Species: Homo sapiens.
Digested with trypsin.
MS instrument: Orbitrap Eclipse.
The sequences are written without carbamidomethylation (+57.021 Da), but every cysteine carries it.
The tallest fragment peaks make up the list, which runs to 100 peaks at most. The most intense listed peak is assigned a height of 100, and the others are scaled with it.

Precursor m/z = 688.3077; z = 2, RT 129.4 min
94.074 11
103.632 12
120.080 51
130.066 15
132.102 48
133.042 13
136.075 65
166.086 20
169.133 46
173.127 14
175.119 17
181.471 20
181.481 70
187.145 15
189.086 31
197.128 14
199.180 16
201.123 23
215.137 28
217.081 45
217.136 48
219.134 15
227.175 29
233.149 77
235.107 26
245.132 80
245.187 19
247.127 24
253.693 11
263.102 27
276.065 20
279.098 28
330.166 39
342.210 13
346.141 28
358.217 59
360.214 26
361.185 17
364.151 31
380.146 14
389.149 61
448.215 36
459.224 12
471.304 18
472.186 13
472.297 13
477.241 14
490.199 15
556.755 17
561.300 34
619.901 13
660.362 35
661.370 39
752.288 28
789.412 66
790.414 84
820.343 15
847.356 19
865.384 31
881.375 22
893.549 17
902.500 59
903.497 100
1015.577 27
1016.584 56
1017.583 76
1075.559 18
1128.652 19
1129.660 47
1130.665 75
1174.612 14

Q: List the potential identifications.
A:
1. FDTLCDLYDTL [0.99]

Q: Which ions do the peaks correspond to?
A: imm(F) at 120.080; y1 at 132.102; imm(C(cam)) at 133.042; imm(Y) at 136.075; y2-H2O at 215.137; y2 at 233.149; a2 at 235.107; b2 at 263.102; y3-H2O at 330.166; b3-H2O at 346.141; b3 at 364.151; internal YDT at 380.146; internal LCD at 389.149; b4-H2O at 459.224; internal DTLC at 490.199; b6 at 752.288; b7-H2O at 847.356; b7 at 865.384; y7-H2O at 881.375

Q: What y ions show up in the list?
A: y1 and y2.

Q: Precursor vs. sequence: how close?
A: The error is -0.4 ppm, given a calculated m/z of 688.3079.

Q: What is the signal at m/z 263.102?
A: At m/z 263.102: b2, corresponding to the first 2 residues (FD), charge 1+.

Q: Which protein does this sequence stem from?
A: Eukaryotic initiation factor 4A-III (EIF4A3, P38919), residues 265 to 275.